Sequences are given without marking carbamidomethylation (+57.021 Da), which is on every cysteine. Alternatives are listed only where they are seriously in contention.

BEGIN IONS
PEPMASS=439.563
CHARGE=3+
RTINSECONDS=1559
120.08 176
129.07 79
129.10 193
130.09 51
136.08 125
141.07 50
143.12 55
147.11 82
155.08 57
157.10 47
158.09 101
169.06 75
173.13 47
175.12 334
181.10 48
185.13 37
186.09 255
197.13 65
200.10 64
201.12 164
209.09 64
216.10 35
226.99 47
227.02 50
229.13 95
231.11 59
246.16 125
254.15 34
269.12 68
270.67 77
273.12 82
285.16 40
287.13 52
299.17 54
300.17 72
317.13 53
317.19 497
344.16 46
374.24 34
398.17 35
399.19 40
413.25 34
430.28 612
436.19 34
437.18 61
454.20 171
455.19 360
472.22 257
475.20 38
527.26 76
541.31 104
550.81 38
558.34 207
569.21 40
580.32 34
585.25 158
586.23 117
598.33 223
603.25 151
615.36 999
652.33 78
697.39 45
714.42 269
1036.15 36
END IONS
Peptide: QASQGMVGQLAAR
Est. probability: 99%
Chemical formula: C53H93N19O18S; Calculated monoisotopic mass: 1315.6667 Da; Explained intensity: 76%; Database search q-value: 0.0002; Protein match: RuvB-like 2 (RUVBL2, Q9Y230); Location: 41-53
Ion assignments:
175.12 → y_1
246.16 → y_2
317.19 → y_3
430.28 → y_4
558.34 → y_5
615.36 → y_6
714.42 → y_7
200.10 → b_2
287.13 → b_3
472.22 → b_5
603.25 → b_6
158.09 → y_1-NH3
229.13 → y_2-NH3
300.17 → y_3-NH3
413.25 → y_4-NH3
541.31 → y_5-NH3
598.33 → y_6-NH3
697.39 → y_7-NH3
269.12 → b_3-H2O
398.17 → b_4-NH3
454.20 → b_5-H2O
455.19 → b_5-NH3
585.25 → b_6-H2O
586.23 → b_6-NH3
129.10 → int. VG-CO
157.10 → int. VG
185.13 → int. LA
186.09 → int. QG
216.10 → int. SQ
273.12 → int. SQG
285.16 → int. VGQ
299.17 → int. GQL
317.13 → int. QGM
344.16 → int. ASQG

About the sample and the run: The analysed material came from Homo sapiens. Digested with trypsin. Instrument and fragmentation method: Orbitrap Exploris 480, HCD.